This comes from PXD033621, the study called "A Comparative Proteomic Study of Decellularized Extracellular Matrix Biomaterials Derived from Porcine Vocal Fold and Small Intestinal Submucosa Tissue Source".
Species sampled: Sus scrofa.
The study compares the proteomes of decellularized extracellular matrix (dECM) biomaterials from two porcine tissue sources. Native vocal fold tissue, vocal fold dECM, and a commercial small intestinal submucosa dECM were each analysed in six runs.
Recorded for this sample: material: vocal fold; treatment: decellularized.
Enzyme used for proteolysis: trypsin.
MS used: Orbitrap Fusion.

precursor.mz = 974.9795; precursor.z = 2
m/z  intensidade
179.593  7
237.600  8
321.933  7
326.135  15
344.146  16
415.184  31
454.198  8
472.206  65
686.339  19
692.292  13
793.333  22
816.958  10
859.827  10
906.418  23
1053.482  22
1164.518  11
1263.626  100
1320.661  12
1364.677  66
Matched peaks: y(6)+ = 686.339; b(10)+ = 1263.626; b(11)+ +T = 1364.677
Peptide call: YSSDLIQHYRTHTAEK [possible, 60%]
Neutral mass: 1947.944 Da